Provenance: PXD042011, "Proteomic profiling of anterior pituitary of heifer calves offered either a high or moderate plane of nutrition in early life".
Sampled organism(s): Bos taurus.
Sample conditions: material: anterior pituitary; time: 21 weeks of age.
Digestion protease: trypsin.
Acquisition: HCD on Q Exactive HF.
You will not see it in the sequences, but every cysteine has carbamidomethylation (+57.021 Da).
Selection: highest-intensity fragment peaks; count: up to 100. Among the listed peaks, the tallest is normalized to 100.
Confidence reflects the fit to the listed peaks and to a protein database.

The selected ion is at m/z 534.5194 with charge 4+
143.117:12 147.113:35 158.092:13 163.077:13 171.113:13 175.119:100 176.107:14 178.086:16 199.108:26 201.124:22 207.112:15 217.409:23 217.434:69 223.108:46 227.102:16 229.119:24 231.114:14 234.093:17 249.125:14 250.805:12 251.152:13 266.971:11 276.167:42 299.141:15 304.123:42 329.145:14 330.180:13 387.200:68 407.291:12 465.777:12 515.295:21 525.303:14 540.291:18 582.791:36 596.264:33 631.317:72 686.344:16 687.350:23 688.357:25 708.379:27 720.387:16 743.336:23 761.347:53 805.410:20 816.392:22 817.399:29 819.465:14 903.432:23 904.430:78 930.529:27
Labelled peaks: 175.119: y1+ +R | 387.200: y3+ +PD | 515.295: y4+ +K | 582.791: y10++ | 631.317: y11++ +P | 329.145: b3+ +QEA | 761.347: b7+ | 158.092: y1-NH3+ | 596.264: b6-H2O+ | 743.336: b7-H2O+
Call: QEAPTSFLPPEASQHKPDR
Assignment confidence: probable
Could also be: none in contention
Chemical formula: C93H143N27O31
Precursor mass error: +1.9 ppm
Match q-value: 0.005